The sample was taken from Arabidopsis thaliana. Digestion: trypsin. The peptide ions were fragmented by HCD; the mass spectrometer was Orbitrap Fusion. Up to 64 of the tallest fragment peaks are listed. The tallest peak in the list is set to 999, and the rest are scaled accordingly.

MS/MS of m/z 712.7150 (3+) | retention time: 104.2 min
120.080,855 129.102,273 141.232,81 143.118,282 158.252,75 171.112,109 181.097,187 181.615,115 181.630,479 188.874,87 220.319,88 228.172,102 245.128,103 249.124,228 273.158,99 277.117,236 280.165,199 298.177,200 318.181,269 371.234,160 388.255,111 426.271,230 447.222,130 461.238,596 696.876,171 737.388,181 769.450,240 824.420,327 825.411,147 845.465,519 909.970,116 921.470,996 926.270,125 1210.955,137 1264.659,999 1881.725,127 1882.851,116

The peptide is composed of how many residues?
Peptide length = 19 residues.

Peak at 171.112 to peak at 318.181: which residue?
The residue mass of phenylalanine (F) is 147.068, which matches the gap of 147.069.

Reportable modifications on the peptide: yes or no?
Negative.

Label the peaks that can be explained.
1264.659 (y11) | 921.470 (y8) | 120.080 (Imm-F) | 461.238 (y8++) | 845.465 (y15++) | 824.420 (y7) | 143.118 (a2) | 129.102 (y1-H2O) | 318.181 (b3) | 277.117 (internal-FE) | 426.271 (internal-PTVK) | 249.124 (internal-FE-CO) | 298.177 (internal-PTV) | 280.165 (internal-PTV-H2O) | 737.388 (y6) | 696.876 (y12++) | 371.234 (y3-NH3) | 447.222 (b4) | 909.970 (y16++) | 388.255 (y3) | 171.112 (b2) | 245.128 (internal-PF) | 228.172 (internal-VK)

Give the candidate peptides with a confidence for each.
GLFEPTVKPFVPSFSDQLK, 99%

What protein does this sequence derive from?
Probable disease resistance protein At5g45510 (At5g45510, Q8VZC7), residues 635 to 653.

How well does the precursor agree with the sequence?
The m/z calculates to 712.7174, so the error is -3.3 ppm.